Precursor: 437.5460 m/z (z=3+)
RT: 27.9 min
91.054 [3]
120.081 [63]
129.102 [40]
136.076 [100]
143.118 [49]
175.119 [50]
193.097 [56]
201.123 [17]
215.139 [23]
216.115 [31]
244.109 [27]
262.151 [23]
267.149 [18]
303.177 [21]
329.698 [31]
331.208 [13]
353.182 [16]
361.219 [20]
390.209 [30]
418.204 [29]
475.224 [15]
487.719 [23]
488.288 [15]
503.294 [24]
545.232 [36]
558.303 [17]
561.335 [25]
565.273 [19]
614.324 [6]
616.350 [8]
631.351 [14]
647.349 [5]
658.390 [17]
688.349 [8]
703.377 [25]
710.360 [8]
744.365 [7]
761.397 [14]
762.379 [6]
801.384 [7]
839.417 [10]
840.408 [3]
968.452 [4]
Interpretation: GWVEEQNHGVR
Confidence in the match: near certain
Could also be: none in contention
PTMs: none
Matched intensity: 17%
Cleavages seen: 6 of 10
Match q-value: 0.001
Organism: Mus musculus
Peak labels: y1 175.119, y3 331.208, y6 710.360, y7 839.417, y8 968.452, b2 244.109, y5-NH3 565.273, a2 216.115

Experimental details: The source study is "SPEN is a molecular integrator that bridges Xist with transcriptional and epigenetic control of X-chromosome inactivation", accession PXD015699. Organism(s): Mus musculus. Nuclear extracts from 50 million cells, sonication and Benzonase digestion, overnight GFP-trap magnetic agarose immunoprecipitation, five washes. The sample: material: nuclear extract; extract: GFP-trap immunoprecipitate. The sample was digested using trypsin. Instrument: Q Exactive HF-X, HCD.